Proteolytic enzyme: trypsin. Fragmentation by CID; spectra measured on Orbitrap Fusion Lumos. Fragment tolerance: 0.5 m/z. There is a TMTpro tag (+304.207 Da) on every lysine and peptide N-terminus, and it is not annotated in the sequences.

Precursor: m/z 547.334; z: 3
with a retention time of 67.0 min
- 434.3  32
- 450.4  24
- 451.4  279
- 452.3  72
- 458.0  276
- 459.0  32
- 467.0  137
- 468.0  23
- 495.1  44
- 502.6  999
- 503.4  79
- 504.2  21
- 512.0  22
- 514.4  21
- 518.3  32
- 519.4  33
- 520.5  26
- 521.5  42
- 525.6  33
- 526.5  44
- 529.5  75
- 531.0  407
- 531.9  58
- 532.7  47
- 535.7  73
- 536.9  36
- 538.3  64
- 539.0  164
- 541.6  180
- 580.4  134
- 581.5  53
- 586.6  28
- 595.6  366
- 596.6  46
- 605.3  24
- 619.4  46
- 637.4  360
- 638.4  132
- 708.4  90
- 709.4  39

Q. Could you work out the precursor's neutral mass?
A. Applying (m/z − 1.00728) × 3 yields 1638.980 Da.

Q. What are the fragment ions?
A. 451.4 (y1), 452.3 (y1 isotope), 458.0 (b7-H2O++), 467.0 (b7++), 502.6 (b8++), 531.0 (b9++), 539.0 (y8-H2O++), 541.6 (precursor-H2O+++), 580.4 (y2), 581.5 (y2 isotope), 595.6 (b10++), 637.4 (y3), 638.4 (y3 isotope), 708.4 (y4), 709.4 (y4 isotope)

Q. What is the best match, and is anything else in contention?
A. AGISVSLAGEK [very high]

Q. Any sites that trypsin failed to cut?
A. None were missed.